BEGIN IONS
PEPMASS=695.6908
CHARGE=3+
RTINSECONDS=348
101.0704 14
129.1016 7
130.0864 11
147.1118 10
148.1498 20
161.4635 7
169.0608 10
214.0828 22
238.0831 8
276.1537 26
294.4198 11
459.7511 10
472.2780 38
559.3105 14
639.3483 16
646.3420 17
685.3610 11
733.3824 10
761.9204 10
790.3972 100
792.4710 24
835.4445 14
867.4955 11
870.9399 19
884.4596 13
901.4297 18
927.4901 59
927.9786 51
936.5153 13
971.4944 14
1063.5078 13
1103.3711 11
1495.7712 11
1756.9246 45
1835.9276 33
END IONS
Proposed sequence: GSSPSIRPIQGSQGSSSPVEK, probability 99%
Mods: none; Error: +0.4 ppm; Bonds covered: 11 of 20; Precursor neutral mass: 2084.051 Da; Order taken from the database: G1-S3, I6-R7, P8-Q13, P18-V19
Annotated peaks: 101.0704: Q immonium, 129.1016: y1-H2O, 130.0864: y1-NH3, 147.1118: y1, 214.0828: b3-H2O, 276.1537: y2, 472.2780: y4, 559.3105: y5, 646.3420: y6, 685.3610: b7, 733.3824: y7, 790.3972: y8, 835.4445: y16++, 901.4297: y9-NH3, 927.4901: y18++, 1756.9246: y17

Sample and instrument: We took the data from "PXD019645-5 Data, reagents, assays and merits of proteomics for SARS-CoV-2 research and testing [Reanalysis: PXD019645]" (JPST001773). Cell lysate digested and fractionated offline (about 48 fractions); fractions analysed by LC-MS/MS on an Orbitrap Fusion Lumos, processed with MaxQuant. Cleaved with trypsin. Data were collected on Orbitrap Fusion Lumos.